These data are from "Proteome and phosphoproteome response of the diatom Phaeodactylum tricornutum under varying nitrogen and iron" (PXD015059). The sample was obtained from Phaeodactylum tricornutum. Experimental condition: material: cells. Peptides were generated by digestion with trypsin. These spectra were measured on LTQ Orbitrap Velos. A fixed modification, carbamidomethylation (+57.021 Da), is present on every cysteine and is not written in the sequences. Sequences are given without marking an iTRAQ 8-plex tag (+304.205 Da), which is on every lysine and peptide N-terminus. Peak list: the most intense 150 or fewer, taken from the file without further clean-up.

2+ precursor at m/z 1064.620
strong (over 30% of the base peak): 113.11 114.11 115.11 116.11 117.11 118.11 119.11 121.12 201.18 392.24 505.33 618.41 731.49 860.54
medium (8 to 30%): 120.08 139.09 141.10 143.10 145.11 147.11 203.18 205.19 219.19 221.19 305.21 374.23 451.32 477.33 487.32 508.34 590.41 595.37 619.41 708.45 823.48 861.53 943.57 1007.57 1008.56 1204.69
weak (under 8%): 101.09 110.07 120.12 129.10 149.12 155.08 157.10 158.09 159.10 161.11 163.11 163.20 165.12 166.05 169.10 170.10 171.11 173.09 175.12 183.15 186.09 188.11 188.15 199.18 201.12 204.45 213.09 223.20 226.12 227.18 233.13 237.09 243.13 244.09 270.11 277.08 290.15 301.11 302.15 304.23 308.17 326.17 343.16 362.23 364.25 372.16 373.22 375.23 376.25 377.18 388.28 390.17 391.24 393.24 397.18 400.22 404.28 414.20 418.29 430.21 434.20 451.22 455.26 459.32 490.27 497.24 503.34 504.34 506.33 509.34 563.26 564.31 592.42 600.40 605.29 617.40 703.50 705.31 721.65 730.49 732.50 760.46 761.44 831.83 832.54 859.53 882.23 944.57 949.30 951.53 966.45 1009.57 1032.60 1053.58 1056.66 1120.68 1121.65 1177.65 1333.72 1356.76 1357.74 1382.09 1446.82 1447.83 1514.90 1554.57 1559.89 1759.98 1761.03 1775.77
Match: SLLLEM[Oxidation]LGQDLSGK
ID confidence: good, 90%
Not ruled out: none in contention
PTMs: oxidation on M6
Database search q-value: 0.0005
From protein: SET domain-containing protein (PTTT1_LOCUS2480, A0A8J9RY90)
Residues: 195-208
Protein's organism: Phaeodactylum tricornutum
Precursor neutral mass: 2127.225 Da
Order not shown by the fragments: G8-Q9
What each peak is: 451.32: y1, 508.34: y2, 595.37: y3, 708.45: y4, 823.48: y5, 1008.56: y7, 1121.65: y8, 392.24: b1, 505.33: b2, 618.41: b3, 731.49: b4, 860.54: b5, 1007.57: b6, 1333.72: y10-CH4SO, 1559.89: y12-CH4SO, 487.32: b2-H2O, 600.40: b3-H2O, 943.57: b6-CH4SO, 1056.66: b7-CH4SO, 1356.76: b10-CH4SO, 364.25: a1, 477.33: a2, 590.41: a3, 703.50: a4, 832.54: a5, 1032.60: parent-CH4SO^2, 171.11: int LG, 186.09: int GQ, 199.18: int LL-CO, 201.12: int LS, 227.18: int LL, 243.13: int LE, 244.09: int QD, 277.08: int EM[Oxidation], 301.11: int GQD, 372.16: int LEM[Oxidation]-H2O, 390.17: int LEM[Oxidation], 414.20: int LGQD, 305.21: intact tag, 113.11: reporter ion, 114.11: reporter ion, 115.11: reporter ion, 116.11: reporter ion, 117.11: reporter ion, 118.11: reporter ion, 119.11: reporter ion, 120.12: reporter ion, 121.12: reporter ion, 393.24: b1+i, 506.33: b2+i, 509.34: y2+i, 619.41: b3+i, 732.50: b4+i, 861.53: b5+i, 944.57: b6-CH4SO+i, 1009.57: y7+i